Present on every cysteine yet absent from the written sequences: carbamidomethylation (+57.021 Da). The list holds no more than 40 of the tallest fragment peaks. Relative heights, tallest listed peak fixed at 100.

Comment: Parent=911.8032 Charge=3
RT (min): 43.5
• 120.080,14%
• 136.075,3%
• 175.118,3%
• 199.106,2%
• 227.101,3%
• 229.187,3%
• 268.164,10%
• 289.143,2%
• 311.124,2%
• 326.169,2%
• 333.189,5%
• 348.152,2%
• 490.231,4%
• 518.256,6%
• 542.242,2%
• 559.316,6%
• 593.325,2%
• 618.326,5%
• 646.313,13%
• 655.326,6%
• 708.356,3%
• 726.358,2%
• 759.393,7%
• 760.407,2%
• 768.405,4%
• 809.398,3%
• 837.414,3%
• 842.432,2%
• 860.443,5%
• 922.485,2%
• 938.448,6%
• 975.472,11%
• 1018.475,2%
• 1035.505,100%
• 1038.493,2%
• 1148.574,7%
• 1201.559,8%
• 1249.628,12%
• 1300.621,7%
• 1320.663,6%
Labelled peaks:
120.08 F immonium
136.08 Y immonium
175.12 y1
199.11 PT internal
227.10 PE internal
326.17 PEV internal
348.15 AFE internal
490.23 b5
518.26 y9^2
559.32 y5
646.31 b7
759.39 b8
837.41 y7
842.43 b9-H2O
860.44 b9
938.45 y8
975.47 b10
1018.48 y9-NH3
1035.51 y9
1148.57 y10
1201.56 b12
1249.63 y11
1300.62 b13
1320.66 y12
Best hit: AAAFEGVLTDPEVLATLPTYDEAIAR 99%
Calculated monoisotopic mass: 2732.3909 Da | Precursor mass error: -1.1 ppm | Intensity explained: 81% | Backbone bonds with an ion: 15 of 25 | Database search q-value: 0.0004 | Protein: Large ribosomal subunit protein uL10 (rplJ, Q9KV32) | Precursor neutral mass: 2732.388 Da | Stretches of unproven order: A1-E5, G6-V7, P11-E12, Y20-D21, E22-A25

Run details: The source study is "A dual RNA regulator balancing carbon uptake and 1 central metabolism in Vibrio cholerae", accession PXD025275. Sample from Vibrio cholerae O1 biovar El Tor str. N16961. The sample was digested using trypsin. Precursors were fragmented using HCD; instrument: Q Exactive Plus.